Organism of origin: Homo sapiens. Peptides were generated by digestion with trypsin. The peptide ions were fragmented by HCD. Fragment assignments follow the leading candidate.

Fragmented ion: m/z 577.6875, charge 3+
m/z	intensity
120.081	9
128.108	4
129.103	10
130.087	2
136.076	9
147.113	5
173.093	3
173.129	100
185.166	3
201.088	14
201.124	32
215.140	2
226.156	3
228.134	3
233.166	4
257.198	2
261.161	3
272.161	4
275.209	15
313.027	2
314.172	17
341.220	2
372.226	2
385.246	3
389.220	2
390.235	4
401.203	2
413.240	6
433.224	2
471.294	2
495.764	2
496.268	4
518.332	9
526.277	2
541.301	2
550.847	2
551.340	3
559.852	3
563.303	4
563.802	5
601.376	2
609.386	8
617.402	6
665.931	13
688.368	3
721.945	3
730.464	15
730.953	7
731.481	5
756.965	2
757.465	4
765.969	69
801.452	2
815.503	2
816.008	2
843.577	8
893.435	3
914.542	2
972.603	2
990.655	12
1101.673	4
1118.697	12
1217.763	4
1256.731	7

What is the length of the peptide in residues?
Peptide length = 15 residues.

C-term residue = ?
K, lysine.

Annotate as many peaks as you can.
- 120.081: imm F
- 129.103: y1-H2O
- 130.087: y1-NH3
- 147.113: y1
- 173.093: int. AE-CO
- 173.129: a2
- 201.088: int. AE
- 201.124: b2
- 228.134: int. VQ
- 233.166: int. FL-CO
- 257.198: y2-H2O
- 261.161: int. FL
- 272.161: b3
- 275.209: y2
- 314.172: int. AEL
- 341.220: int. LVQ
- 372.226: y3-H2O
- 389.220: int. QFL
- 390.235: y3
- 401.203: b4
- 413.240: int. VAEL
- 471.294: int. VKDK
- 518.332: y4
- 550.847: y9-H2O^2+
- 551.340: y9-NH3^2+
- 559.852: y9^2+
- 609.386: y10^2+
- 617.402: y5
- 665.931: y11^2+
- 756.965: y13-H2O^2+
- 757.465: y13-H2O^2+ 13C
- 765.969: y13^2+
- 815.503: y14^2+
- 816.008: y14^2+ 13C
- 843.577: y7
- 1101.673: y9-NH3
- 1118.697: y9
- 1217.763: y10

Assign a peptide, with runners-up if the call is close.
1. TVAELVQFLLVKDKK - firm, 99%

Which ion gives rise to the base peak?
m/z 173.129 is due to a2, that is, the first 2 residues (TV), charge 1+, minus CO.

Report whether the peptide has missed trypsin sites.
n = 2; after K12 and K14.